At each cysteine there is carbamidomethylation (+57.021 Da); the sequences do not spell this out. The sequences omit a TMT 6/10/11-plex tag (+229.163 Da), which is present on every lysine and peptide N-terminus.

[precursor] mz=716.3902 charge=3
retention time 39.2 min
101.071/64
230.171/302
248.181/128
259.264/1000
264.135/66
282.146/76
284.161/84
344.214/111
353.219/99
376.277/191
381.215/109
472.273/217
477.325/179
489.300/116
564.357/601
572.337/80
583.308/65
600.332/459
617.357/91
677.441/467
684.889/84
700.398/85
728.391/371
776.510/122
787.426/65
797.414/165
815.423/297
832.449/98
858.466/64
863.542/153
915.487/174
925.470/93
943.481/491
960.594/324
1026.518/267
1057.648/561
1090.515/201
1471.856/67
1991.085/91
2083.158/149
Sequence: NQQQSQM[Oxidation]PPSVISTK, 99%
PTMs: oxidation on M7
Calculated mass: 2146.1458 Da
Precursor error: +1.4 ppm
Explained intensity: 76%
Cleavages seen: 14 of 14
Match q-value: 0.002
Protein match: Uncharacterized protein YuzM (yuzM, C0H3R1)
Location: 3-17
Measured neutral mass: 2146.149 Da
Cleavage: one end was not made by the enzyme
Matched peaks: 376.28: y1+ +K, 477.33: y2+ +T, 564.36: y3+ +S, 677.44: y4+ +I, 776.51: y5+ +V, 863.54: y6+ +S, 960.59: y7+ +P, 1057.65: y8+ +P, 344.21: b1+ +N, 472.27: b2+ +Q, 600.33: b3+ +Q, 728.39: b4+ +Q, 815.42: b5+ +S, 943.48: b6+ +Q, 1090.52: b7+ +M[Oxidation], 583.31: b3-NH3+, 797.41: b5-H2O+, 925.47: b6-H2O+, 1026.52: b7-CH4SO+, 572.34: a3+, 700.40: a4+, 787.43: a5+, 915.49: a6+, 264.14: internal PPS-H2O, 282.15: internal PPS, 284.16: internal PSV, 381.22: internal PPSV, 101.07: Q immonium, 230.17: cleaved tag

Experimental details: Source organism: Bacillus subtilis PY79. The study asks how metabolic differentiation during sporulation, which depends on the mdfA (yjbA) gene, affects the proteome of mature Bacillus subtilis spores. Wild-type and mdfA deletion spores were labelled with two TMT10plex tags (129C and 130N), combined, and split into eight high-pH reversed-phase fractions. Conditions of this sample: strain: PY79; material: mature spores; extract: high pH reversed-phase peptide fraction; fraction: 5. Digestion enzyme: trypsin. Analysis was carried out on Orbitrap Fusion.